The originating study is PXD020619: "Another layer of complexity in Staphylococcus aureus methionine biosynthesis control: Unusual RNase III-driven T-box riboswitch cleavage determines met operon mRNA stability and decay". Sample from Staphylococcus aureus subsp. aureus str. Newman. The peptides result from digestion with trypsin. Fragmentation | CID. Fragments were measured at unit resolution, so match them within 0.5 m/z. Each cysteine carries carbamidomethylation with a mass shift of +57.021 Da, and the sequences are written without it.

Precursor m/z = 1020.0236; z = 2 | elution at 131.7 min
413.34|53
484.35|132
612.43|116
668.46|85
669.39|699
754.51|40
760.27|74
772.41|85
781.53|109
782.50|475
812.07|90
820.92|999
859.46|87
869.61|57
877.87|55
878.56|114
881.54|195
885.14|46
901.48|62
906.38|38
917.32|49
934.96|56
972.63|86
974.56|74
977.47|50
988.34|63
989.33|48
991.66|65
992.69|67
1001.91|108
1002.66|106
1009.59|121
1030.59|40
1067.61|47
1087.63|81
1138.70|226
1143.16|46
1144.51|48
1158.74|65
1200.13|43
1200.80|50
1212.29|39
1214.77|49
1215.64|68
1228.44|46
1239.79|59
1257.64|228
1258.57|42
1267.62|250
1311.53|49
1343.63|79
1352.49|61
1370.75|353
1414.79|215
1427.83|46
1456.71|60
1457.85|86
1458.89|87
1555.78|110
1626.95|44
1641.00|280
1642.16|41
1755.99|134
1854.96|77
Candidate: GLLDPEFEEQVIGQAEVR[Label:13C(6)15N(4)], near certain
Chemical formula: C83[13C]6H141N19[15N]4O31; Calculated monoisotopic mass: 2038.0247 Da; Precursor error: +3.9 ppm; Share of listed intensity explained: 72%; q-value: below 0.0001; Protein: Translation initiation factor IF-2 (infB, A6QGG8); Species: Staphylococcus aureus; Precursor neutral mass: 2038.033 Da; Order not fixed by the main ion series: G1-L2, P5-E6, E16-V17
Interpreted peaks: y14++ (820.92); y6 (669.39); y7 (782.50); b12 (1370.75); y14 (1641.00); y11 (1267.62); b11 (1257.64); y10 (1138.70); y12 (1414.79); y8 (881.54); y15 or b16 (1755.99); y4 (484.35); y9 (1009.59); y5 (612.43); y15++ (878.56); b14 (1555.78); y14-H2O++ (812.07); b7 (772.41); b17 (1854.96); y9-NH3 (992.69); b10 (1158.74); b8 (901.48); b11-H2O (1239.79); y16++ (934.96); y3 (413.34); b13 (1427.83); b15 (1626.95); b11 isotope (1258.57); y14 isotope (1642.16); b9 (1030.59); b7-H2O (754.51)